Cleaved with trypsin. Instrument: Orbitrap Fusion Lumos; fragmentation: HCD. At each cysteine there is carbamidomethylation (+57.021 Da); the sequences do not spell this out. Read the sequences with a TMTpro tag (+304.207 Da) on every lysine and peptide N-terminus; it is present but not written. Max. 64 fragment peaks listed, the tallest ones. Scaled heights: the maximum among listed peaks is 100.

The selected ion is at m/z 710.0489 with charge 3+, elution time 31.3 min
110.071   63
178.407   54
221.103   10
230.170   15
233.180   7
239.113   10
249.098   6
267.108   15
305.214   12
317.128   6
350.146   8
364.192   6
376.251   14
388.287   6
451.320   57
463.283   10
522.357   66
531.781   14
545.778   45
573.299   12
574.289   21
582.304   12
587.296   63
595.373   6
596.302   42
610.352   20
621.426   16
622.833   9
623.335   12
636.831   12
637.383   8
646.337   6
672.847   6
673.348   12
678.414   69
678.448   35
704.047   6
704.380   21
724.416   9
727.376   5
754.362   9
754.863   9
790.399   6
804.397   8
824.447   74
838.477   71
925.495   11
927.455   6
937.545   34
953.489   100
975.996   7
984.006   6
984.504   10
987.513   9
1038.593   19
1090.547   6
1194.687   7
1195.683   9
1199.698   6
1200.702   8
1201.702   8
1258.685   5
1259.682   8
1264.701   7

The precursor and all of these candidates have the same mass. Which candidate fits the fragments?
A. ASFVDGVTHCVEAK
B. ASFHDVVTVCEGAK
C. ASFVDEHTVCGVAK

Answer: C

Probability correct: 99%
Interpreted peaks:
  953.489 b6
  824.447 b5
  838.477 y5
  522.357 y2
  110.071 imm. H
  587.296 b8-18^2
  451.320 y1
  545.778 b7^2
  596.302 b8^2
  678.448 y4
  937.545 y6
  704.380 p-17^3
  610.352 b3
  1038.593 y7
  621.426 y3
  267.108 int(EH)
  376.251 b1
  636.831 b9-18^2
  305.214 cleaved tag
  925.495 a6
  221.103 int(HT-18)
  239.113 int(HT)
  463.283 b2
  754.863 b11^2 13C
  754.362 b11^2
  1090.547 b7
  317.128 int(VCG)
  249.098 int(EH-18)
  704.047 p-18^3